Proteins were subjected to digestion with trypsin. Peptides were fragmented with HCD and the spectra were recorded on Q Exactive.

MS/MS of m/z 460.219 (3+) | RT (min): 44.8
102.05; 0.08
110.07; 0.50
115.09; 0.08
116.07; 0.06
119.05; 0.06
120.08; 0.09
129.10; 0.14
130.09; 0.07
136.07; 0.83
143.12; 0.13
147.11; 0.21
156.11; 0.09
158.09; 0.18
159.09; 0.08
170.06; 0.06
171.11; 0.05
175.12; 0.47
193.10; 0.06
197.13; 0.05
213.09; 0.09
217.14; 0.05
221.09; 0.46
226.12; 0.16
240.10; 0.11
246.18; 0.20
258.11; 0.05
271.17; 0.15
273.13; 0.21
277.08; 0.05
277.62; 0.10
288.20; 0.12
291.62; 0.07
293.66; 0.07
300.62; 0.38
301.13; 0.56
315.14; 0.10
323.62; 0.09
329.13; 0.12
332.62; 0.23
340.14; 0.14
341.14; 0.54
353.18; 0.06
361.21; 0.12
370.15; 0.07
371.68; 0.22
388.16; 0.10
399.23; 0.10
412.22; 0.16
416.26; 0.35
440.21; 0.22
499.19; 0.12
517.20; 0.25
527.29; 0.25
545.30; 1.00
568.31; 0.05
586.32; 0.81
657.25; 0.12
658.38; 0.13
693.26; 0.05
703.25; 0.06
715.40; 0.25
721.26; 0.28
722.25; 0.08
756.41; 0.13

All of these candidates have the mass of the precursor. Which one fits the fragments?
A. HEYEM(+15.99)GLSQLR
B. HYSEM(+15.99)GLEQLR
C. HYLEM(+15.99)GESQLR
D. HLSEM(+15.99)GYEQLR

Candidate B, HYSEM(+15.99)GLEQLR.

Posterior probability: 0.99
Fragment assignments:
102.05,immonium E
110.07,immonium H
136.07,immonium Y
143.12,GL-CO internal
158.09,y_1-NH3
171.11,GL internal
175.12,y_1
240.10,EQ-H2O internal
258.11,EQ internal
271.17,y_2-NH3
273.13,a_2
277.08,EM(+15.99) internal
288.20,y_2
301.13,b_2
323.62,b_5-H2O++
332.62,b_5++
370.15,b_3-H2O
388.16,b_3
399.23,y_3-NH3
416.26,y_3
499.19,b_4-H2O
517.20,b_4
527.29,y_4-H2O
545.30,y_4
658.38,y_5
693.26,a_6
703.25,b_6-H2O
715.40,y_6
721.26,b_6